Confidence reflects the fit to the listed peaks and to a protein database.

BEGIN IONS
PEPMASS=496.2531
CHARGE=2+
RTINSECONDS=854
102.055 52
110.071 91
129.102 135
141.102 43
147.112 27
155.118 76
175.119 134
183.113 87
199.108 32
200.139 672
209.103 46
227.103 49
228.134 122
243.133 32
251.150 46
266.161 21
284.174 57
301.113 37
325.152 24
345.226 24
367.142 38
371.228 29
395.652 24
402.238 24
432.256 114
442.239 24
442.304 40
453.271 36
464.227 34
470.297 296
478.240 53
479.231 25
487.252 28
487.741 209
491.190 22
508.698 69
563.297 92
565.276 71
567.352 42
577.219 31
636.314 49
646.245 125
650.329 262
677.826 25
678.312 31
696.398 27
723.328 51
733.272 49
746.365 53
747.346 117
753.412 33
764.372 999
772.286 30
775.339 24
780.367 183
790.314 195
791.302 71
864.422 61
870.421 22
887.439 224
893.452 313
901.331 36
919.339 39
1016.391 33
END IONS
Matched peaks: 175.119 y1, 200.139 a2, 228.134 b2, 325.152 b3-NH3, 345.226 y3, 432.256 y4, 487.252 p-H2O^2, 487.741 p-NH3^2, 563.297 y5, 650.329 y6, 746.365 y7-H2O, 747.346 y7-NH3, 764.372 y7
ID: NINSMSAVR
Match confidence: uncertain
Runners-up: NLNSMSAVR (uncertain)
Mass alone cannot separate the I and L versions.
Observed mass: 990.492 Da

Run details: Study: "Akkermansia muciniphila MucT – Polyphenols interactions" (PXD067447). Biological source: Akkermansia muciniphila ATCC BAA-835. The sample: strain: MucT (ATCC BAA-835); material: cells; medium: basal medium; treatment: vehicle control; time: 21 h. Proteolytic enzyme: trypsin. How were the spectra acquired? On Orbitrap Exploris 480, using HCD.